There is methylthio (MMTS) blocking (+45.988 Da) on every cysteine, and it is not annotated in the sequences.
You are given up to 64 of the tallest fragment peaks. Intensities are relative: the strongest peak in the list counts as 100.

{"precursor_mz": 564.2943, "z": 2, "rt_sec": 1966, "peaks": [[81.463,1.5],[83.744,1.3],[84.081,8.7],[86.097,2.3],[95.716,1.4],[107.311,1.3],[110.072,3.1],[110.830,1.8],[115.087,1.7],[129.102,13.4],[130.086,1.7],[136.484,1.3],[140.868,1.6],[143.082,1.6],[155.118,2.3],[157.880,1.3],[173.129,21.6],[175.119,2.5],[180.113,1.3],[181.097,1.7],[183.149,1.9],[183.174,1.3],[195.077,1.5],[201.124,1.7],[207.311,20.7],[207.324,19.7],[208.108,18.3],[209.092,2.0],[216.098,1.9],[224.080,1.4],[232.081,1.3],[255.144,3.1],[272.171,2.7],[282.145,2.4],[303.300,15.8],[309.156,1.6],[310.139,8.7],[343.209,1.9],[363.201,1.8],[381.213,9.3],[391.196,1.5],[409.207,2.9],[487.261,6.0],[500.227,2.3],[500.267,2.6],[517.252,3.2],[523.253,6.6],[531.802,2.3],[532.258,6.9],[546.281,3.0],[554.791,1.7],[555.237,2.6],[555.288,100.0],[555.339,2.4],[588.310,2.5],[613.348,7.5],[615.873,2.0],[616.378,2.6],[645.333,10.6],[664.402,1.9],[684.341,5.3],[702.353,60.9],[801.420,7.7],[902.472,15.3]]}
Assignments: 175.119: y1 +R, 272.171: y2 +P, 343.209: y3 +A, 487.261: y5 +GS, 588.310: y6 +T, 645.333: y7 +G, 702.353: y8 +G, 801.420: y9 +V, 902.472: y10 +T, 500.267: y11²⁺ +P, 255.144: y2-NH3, 684.341: y8-H2O, 208.108: b2-H2O, 209.092: b2-NH3, 309.156: b3-H2O, 310.139: b3-NH3, 409.207: b4-NH3, 523.253: b6-NH3, 555.288: prec-H2O²⁺, 173.129: TV-CO internal, 201.124: TV internal, 216.098: GGT internal
Shortlist:
  QPTVGGTGSAPR 0.99
Modified residues: none
Error: +0.9 ppm
Cleavages seen: 10 of 11
Source protein: AT-rich interactive domain-containing protein 2 (Arid2, E9Q7E2)
Species: Mus musculus
Precursor neutral mass: 1126.574 Da

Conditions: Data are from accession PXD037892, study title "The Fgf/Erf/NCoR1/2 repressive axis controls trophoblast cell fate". Sample origin: Mus musculus. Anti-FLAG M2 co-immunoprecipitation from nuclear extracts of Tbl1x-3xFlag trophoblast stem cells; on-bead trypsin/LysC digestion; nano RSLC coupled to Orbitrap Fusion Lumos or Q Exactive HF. Enzyme used for proteolysis: trypsin. Frag. method: HCD.